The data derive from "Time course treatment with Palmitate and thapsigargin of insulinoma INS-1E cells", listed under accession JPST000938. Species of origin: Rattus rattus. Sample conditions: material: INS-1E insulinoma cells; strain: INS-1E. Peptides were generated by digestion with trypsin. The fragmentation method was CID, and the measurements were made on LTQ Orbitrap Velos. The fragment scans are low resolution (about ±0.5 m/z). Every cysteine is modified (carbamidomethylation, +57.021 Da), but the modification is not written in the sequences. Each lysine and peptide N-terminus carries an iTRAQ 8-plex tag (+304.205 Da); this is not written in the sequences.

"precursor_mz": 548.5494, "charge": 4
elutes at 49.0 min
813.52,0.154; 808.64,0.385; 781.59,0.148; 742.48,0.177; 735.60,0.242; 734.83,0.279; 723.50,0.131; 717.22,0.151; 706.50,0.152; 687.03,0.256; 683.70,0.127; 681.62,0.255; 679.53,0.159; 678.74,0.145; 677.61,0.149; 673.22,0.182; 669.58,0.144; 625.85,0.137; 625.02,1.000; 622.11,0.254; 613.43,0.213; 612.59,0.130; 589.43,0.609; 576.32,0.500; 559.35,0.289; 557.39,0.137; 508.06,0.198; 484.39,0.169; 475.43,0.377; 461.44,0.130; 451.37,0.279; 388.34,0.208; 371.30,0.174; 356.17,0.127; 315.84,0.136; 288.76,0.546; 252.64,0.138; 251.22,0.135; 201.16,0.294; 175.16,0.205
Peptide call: RDFPEEVAIAEELGRR
Confidence: confident
Alternatives: n/a
Modifications: only the fixed ones
Theoretical neutral mass: 2190.1700 Da
Error: -0.7 ppm
Explained intensity: 68%
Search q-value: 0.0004
Order not shown by the fragments: P4-E5, G14-R15
Assigned peaks:
813.52,0.154 y7-17; 808.64,0.385 y14^2; 781.59,0.148 b11^2; 742.48,0.177 y6-17; 735.60,0.242 ?; 734.83,0.279 y13^2; 723.50,0.131 b3; 717.22,0.151 b10^2; 706.50,0.152 b3-17; 687.03,0.256 ?; 683.70,0.127 ?; 681.62,0.255 b9^2; 679.53,0.159 ?; 678.74,0.145 ?; 677.61,0.149 ?; 673.22,0.182 ?; 669.58,0.144 ?; 625.85,0.137 ?; 625.02,1.000 b8^2; 622.11,0.254 y11^2; 613.43,0.213 ?; 612.59,0.130 ?; 589.43,0.609 b7^2; 576.32,0.500 b2; 559.35,0.289 b2-17; 557.39,0.137 y10^2; 508.06,0.198 y9^2; 484.39,0.169 y4-17 or y13-18^3; 475.43,0.377 b5^2; 461.44,0.130 b1; 451.37,0.279 ?; 388.34,0.208 y3; 371.30,0.174 ?; 356.17,0.127 ?; 315.84,0.136 ?; 288.76,0.546 b2^2; 252.64,0.138 ?; 251.22,0.135 y4^2; 201.16,0.294 ?; 175.16,0.205 y1